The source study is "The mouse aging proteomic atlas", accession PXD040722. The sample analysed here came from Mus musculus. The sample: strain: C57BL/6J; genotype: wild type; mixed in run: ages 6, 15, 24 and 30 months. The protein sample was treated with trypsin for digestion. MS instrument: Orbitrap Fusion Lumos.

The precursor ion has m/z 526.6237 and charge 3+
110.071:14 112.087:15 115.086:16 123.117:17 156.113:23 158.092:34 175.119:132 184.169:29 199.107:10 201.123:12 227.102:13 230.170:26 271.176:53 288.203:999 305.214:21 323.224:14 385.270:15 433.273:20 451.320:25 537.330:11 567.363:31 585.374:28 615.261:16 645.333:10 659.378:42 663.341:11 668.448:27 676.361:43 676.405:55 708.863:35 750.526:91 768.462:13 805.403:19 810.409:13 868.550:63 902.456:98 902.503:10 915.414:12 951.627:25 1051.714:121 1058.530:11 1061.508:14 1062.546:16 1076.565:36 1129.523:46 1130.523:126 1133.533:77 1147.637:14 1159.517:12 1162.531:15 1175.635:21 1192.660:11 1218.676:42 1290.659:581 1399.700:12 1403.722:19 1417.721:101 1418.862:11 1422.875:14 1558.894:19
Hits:
1. (tmtpro)-AGSRPESSVDLR	99%
Formula: C59[13C]7H113N19[15N]2O23
Calculated monoisotopic mass: 1576.8494 Da
Mass error: -0.1 ppm
Bonds covered: 8 of 11
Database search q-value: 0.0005
Source protein: ArhGAP9 (Arhgap9, Q1HDU4)
Position in protein: 288-299
Species: Mus musculus
Residues the ladder does not order: A1-G2, S3-R4
Fragment annotation: imm R-NH3 (112.09); y1-NH3+ (158.09); y1+ (175.12); int PE-CO (199.11); int PE (227.10); y2-NH3+ (271.18); y2+ (288.20); tag ion (305.21); b2+ (433.27); int PESSVD (615.26); b4-NH3+ (659.38); y6+ (676.36); b4+ (676.41); y7+ (805.40); y8+ (902.46); b6+ (902.50); b8+ (1076.57); a9+ (1147.64); b9+ (1175.64); b10+ (1290.66)